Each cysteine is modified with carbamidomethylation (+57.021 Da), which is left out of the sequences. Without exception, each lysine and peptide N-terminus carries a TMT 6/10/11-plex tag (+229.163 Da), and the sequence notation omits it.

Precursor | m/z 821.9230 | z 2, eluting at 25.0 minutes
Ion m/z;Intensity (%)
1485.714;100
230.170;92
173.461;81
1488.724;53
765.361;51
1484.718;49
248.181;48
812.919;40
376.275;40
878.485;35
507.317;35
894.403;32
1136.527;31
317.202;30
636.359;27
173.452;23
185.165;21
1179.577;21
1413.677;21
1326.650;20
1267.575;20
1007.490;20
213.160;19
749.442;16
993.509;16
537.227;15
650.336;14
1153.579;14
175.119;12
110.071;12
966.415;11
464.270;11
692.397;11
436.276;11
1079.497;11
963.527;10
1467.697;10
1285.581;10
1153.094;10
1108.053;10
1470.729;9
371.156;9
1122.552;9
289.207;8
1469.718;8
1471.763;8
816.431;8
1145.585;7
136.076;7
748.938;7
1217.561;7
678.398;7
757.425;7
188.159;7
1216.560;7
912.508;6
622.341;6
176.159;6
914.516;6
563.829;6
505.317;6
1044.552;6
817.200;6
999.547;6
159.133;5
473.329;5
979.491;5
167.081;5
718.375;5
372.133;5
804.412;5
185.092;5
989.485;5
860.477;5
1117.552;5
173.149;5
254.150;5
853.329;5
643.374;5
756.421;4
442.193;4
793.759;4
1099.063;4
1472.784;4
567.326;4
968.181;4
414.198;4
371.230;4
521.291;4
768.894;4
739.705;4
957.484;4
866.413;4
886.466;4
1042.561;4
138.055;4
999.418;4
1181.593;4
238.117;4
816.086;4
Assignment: SFGEDEIEMK (confidence 0.99)
Chemical formula: C66[13C]8H117N13[15N]2O24S | Calculated mass: 1641.8326 Da | Mass error: -0.7 ppm | Bonds covered: 9 of 9 | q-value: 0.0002 | Precursor neutral mass: 1641.831 Da | Residues whose order the peaks leave open: none
Marked peaks: 230.170 = whole tag; 289.207 = a1; 317.202 = b1; 376.275 = y1; 436.276 = a2; 464.270 = b2; 507.317 = y2; 521.291 = b3; 622.341 = a4; 636.359 = y3; 650.336 = b4; 749.442 = y4; 765.361 = b5; 812.919 = precursor-H2O 2+; 860.477 = y5-H2O; 866.413 = a6; 878.485 = y5; 894.403 = b6; 979.491 = a7; 989.485 = b7-H2O; 993.509 = y6; 1007.490 = b7; 1122.552 = y7; 1136.527 = b8; 1179.577 = y8; 1267.575 = b9; 1326.650 = y9

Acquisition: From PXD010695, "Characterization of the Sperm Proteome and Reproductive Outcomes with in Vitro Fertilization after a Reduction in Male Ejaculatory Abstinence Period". Taxon: Homo sapiens. Sample conditions: material: sperm from semen; clinical group: normal. The proteins had been digested by trypsin. Spectra from Orbitrap Fusion, fragmentation method HCD.